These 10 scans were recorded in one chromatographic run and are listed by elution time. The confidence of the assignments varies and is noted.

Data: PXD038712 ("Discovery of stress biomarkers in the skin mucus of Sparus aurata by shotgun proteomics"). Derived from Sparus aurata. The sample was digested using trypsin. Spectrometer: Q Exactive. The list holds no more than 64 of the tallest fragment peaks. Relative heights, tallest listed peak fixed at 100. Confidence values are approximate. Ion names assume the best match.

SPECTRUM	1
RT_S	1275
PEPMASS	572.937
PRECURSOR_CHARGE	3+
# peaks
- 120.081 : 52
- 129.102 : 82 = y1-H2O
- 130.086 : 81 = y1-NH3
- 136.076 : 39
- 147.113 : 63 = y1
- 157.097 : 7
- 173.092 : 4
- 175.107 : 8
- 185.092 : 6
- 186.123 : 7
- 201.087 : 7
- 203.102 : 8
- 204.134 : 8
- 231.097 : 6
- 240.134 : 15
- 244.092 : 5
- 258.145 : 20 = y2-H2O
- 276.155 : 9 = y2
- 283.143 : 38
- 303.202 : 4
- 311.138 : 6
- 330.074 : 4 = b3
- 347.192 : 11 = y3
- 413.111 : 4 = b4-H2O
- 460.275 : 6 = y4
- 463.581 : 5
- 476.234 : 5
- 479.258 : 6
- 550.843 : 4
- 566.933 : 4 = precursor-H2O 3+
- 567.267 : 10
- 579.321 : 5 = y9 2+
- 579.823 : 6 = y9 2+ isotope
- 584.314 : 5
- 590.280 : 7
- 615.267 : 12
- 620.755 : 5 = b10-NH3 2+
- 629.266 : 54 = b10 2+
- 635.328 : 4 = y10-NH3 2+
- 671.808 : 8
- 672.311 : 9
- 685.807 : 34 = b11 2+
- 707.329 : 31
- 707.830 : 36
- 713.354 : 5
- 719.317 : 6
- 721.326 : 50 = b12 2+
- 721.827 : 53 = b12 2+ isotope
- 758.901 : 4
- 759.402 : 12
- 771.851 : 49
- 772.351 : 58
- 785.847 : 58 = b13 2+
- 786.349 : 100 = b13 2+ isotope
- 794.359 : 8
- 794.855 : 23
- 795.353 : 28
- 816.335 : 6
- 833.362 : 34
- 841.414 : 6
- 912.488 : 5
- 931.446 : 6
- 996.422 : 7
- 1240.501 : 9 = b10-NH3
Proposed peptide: C[Pyro-carbamidomethyl]GETERQRQELAEK (moderate)
Neutral mass: 1715.789 Da

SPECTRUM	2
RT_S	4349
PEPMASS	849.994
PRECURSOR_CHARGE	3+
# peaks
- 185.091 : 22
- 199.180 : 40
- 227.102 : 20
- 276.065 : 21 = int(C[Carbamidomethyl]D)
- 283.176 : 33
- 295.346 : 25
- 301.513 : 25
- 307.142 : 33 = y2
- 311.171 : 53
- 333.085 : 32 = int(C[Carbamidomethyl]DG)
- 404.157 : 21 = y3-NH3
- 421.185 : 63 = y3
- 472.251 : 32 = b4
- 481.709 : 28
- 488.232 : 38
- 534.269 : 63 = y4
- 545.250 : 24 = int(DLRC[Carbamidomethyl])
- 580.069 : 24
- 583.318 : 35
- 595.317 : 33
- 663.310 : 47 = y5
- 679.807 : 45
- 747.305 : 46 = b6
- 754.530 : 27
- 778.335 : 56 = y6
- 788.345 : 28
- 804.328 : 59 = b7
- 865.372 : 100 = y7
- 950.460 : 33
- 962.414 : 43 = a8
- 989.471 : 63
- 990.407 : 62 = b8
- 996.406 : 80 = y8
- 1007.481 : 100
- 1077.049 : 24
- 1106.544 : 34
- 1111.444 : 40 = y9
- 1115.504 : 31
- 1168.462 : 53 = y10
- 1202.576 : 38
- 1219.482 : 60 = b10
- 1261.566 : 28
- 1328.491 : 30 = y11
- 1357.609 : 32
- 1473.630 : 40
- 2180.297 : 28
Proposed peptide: SDLRC[Carbamidomethyl]DGWNDC[Carbamidomethyl]GDMSDELNC[Carbamidomethyl]K via the M+1 peak (very strong)
Protein's organism: Sparus aurata
Neutral mass: 2546.960 Da (M+1 peak)

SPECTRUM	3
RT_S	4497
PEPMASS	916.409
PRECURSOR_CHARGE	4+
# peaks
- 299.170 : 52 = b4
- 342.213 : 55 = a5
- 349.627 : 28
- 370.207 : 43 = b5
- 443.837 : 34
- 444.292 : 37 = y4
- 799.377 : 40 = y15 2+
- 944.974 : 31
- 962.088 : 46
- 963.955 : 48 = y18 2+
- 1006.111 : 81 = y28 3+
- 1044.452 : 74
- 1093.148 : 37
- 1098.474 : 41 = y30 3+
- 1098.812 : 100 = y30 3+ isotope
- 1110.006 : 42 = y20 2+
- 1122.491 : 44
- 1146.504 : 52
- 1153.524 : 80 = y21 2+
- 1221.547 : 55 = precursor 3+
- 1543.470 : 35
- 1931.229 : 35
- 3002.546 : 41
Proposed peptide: GGIAAYNMGDGNVHSYEN[Deamidated]VDGSTTGRDYSNDVVAR (weak)
Neutral mass: 3661.607 Da

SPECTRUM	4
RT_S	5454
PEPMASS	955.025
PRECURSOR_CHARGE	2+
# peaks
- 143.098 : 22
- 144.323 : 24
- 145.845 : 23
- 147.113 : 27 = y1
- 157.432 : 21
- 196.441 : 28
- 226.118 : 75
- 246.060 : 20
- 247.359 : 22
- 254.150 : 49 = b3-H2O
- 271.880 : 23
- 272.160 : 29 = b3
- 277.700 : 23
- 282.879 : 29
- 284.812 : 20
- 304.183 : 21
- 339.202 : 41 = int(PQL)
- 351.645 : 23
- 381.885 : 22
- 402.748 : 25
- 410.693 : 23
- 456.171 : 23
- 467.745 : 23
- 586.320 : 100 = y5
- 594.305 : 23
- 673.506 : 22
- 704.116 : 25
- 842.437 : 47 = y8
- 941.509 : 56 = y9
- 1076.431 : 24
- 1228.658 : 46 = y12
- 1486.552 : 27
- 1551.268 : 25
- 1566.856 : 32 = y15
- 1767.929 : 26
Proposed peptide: LSAAPQLSSLVGAQPNVEK (strong)
Protein's organism: Sparus aurata
Neutral mass: 1908.035 Da

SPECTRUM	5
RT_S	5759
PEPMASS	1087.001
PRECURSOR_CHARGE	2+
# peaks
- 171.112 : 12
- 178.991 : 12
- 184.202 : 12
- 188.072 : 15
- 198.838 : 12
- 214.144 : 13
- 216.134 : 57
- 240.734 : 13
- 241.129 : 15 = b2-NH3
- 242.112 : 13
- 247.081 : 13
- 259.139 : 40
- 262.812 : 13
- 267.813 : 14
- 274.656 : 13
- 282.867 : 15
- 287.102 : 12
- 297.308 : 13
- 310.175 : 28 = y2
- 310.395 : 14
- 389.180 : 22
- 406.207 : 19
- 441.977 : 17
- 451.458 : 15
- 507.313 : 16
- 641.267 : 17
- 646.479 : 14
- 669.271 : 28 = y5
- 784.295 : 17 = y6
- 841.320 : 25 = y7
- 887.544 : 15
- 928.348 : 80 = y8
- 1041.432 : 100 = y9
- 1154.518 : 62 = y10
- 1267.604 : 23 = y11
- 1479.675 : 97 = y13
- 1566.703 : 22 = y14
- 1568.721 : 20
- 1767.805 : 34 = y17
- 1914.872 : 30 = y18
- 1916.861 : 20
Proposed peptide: TRFGGSSPDIILSGDDEDYK via the M+1 peak (strong)
Protein's organism: Sparus aurata
Neutral mass: 2171.987 Da (M+1 peak)

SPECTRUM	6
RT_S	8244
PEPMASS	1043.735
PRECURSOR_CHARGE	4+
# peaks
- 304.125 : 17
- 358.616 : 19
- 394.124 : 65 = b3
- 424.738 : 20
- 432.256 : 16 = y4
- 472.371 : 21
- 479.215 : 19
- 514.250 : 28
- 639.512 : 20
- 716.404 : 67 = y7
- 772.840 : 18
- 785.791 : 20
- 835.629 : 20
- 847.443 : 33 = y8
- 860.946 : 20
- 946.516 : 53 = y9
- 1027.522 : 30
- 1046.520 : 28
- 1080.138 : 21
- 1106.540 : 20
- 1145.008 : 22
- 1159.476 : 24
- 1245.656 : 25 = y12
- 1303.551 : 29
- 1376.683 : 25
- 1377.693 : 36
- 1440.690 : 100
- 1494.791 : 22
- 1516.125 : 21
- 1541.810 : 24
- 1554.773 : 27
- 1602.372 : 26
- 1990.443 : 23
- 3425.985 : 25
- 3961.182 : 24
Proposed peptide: YDDIPVEATGQNC[Carbamidomethyl]PHHIENFQDVDMGEIVMGNIGLSR via the M+1 peak (weak)
Neutral mass: 4170.911 Da (M+1 peak)

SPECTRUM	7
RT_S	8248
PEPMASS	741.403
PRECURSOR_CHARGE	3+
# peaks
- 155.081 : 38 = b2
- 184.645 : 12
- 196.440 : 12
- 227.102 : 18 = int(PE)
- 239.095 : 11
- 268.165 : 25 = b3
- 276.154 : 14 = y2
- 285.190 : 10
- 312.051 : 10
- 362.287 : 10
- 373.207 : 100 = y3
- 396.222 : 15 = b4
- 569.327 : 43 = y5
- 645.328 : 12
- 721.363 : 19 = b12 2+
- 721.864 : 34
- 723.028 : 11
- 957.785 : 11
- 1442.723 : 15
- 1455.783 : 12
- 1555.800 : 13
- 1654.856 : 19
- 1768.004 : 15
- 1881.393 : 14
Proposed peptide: PGLQVWRVENFDLVPVPEK (strong)
Protein's organism: Sparus aurata
Neutral mass: 2221.187 Da

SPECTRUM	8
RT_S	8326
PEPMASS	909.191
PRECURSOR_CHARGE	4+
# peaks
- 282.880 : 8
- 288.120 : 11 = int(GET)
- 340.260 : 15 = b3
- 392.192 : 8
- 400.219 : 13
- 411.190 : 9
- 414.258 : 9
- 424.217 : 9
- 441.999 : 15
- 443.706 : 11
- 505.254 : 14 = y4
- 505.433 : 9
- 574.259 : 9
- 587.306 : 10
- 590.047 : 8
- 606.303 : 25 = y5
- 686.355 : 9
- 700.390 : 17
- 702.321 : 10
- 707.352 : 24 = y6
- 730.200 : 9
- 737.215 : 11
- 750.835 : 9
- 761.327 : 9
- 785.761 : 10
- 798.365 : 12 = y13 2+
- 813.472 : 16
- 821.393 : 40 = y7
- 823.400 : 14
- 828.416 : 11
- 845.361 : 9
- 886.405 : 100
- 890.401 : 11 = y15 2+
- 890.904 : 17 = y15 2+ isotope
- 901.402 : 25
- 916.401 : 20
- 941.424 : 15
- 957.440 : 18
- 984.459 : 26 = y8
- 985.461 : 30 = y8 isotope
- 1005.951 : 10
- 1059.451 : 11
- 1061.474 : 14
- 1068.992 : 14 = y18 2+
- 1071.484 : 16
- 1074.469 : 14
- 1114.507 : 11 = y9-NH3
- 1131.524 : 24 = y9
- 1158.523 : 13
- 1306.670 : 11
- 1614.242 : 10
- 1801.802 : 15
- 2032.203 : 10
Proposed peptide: ILIPLSGSSGETNEVQQTPSEAEIFYNTTGC[Carbamidomethyl]LR with a sodium ion in place of a proton (+21.982 Da); the site is not settled (weak)
Neutral mass: 3632.735 Da

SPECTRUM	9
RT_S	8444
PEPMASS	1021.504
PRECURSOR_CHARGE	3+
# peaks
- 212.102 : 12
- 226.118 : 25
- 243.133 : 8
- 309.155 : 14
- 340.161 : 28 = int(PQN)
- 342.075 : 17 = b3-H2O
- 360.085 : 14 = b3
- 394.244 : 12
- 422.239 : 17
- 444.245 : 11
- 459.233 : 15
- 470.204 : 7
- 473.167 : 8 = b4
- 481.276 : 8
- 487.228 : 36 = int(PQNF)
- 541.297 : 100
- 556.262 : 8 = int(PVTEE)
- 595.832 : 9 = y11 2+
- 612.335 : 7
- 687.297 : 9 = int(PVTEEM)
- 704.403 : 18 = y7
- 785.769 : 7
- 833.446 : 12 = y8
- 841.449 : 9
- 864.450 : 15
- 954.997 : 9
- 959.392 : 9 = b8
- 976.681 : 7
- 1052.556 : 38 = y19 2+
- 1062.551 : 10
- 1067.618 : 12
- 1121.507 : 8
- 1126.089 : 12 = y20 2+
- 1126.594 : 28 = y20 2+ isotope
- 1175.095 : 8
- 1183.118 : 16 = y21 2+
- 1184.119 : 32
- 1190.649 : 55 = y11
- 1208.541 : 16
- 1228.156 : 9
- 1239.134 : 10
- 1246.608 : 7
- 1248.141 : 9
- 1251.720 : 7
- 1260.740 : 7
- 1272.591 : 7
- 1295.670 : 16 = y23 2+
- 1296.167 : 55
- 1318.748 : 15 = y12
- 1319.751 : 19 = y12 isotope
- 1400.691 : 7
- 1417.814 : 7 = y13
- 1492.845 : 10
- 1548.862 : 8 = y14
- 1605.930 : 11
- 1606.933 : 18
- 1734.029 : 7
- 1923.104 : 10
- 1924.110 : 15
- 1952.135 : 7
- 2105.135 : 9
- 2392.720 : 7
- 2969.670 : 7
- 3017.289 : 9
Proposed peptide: C[Pyro-carbamidomethyl]SELPQNFPVTEEMVKPFLEGGSSLRK (weak)
Neutral mass: 3061.490 Da

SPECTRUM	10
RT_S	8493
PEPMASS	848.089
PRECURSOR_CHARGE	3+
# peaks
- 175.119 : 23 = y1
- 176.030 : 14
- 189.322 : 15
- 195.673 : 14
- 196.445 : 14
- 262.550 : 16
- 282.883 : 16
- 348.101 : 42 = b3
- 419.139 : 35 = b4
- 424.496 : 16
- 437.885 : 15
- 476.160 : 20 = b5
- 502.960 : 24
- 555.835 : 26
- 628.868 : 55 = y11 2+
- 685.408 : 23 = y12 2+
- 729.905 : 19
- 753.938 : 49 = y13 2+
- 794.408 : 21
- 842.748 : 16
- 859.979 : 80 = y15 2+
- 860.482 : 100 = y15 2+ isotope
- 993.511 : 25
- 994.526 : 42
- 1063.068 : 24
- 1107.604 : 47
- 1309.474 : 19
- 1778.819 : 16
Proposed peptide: C[Pyro-carbamidomethyl]GFAGSNFPDHIFPAMVGRPIIR (weak)
Neutral mass: 2541.245 Da